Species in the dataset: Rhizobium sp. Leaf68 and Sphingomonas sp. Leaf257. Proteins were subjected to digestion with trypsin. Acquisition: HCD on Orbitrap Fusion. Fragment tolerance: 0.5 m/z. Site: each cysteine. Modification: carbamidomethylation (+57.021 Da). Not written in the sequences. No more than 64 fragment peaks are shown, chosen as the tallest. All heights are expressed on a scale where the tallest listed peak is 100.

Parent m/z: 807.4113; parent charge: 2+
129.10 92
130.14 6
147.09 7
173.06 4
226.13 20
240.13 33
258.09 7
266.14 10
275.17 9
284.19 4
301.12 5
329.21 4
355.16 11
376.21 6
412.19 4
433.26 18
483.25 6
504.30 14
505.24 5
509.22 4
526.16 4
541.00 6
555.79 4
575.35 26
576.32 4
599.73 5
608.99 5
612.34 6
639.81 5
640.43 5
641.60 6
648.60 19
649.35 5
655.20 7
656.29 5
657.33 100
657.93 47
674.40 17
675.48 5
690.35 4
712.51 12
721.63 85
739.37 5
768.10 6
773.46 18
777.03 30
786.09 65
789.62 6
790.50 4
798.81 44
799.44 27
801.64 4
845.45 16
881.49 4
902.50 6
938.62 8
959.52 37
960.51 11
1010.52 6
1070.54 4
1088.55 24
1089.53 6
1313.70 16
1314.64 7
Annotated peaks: 129.10 [y1-H2O]; 147.09 [y1]; 173.06 [b1]; 258.09 [y3-NH3]; 275.17 [y3]; 284.19 [b2-NH3]; 301.12 [b2]; 376.21 [y4]; 433.26 [y5]; 504.30 [y6]; 505.24 [y6 isotope]; 509.22 [b4-NH3]; 526.16 [b4]; 575.35 [y7]; 576.32 [y7 isotope]; 608.99 [y13++]; 648.60 [y14-H2O++]; 655.20 [b5]; 657.33 [y14++]; 674.40 [y8]; 675.48 [y8 isotope]; 712.51 [y15-H2O++ or b6]; 721.63 [y15++]; 773.46 [y9]; 798.81 [prec-H2O++]; 902.50 [y10]; 959.52 [y11]; 960.51 [y11 isotope]; 1070.54 [y12-H2O]; 1088.55 [y12]; 1089.53 [y12 isotope]; 1313.70 [y14]; 1314.64 [y14 isotope]
Candidates:
1. (carb)-EKPQEGEVVAAGTGAK (85%)
2. another sequence or form (15%)
PTMs: carbamylation on the N-terminus
Theoretical neutral mass: 1612.8057 Da
Intensity explained: 63%
Residues whose order the peaks leave open: G14-A15